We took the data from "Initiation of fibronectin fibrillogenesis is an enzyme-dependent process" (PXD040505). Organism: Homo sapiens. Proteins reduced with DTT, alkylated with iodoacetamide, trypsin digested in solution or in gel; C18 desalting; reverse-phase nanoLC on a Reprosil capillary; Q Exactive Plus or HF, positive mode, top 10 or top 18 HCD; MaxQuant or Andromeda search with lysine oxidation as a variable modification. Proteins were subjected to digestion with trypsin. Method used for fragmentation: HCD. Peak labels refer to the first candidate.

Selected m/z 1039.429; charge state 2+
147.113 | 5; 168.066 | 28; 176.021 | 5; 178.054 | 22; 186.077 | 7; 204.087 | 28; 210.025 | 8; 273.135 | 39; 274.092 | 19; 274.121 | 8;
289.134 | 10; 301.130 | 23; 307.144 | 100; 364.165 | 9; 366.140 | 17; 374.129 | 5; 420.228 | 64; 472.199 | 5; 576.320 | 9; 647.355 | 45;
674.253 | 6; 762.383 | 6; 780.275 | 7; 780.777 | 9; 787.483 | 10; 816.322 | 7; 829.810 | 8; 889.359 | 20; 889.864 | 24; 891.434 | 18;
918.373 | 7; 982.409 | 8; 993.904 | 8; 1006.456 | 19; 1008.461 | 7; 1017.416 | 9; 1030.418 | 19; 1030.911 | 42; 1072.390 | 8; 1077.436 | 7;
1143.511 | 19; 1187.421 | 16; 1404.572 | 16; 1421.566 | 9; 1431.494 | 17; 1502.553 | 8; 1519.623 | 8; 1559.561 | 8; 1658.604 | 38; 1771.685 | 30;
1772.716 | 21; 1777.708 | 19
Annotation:
147.113 → y1 +K
307.144 → y2 +C(cam)
420.228 → y3 +I
576.320 → y5 +GV
647.355 → y6 +A
762.383 → y7 +D
891.434 → y8 +E
1006.456 → y9 +D
1143.511 → y10 +H
1404.572 → y12 +C(cam)T
1519.623 → y13 +D
1777.708 → y16 +GNS
889.359 → y16++
982.409 → y17++ +W
301.130 → b2 +(cam)-GW
472.199 → b4 +GN
674.253 → b6 +SD
1072.390 → b9 +C(cam)TH
1187.421 → b10 +D
1431.494 → b12 +ED
1502.553 → b13 +A
1559.561 → b14 +G
780.275 → b14++
1658.604 → b15 +V
829.810 → b15++
1771.685 → b16 +I
289.134 → y2-H2O
273.135 → a2
1030.418 → parent-H2O++
1030.911 → parent-NH3++
274.121 → int. IC(cam)
374.129 → int. GNSD
780.777 → b14++ M+1
889.864 → y16++ M+1
Likeliest peptide: (cam)-GWGNSDC(cam)THDEDAGVIC(cam)K [fair, 70%]
Neutral mass: 2076.843 Da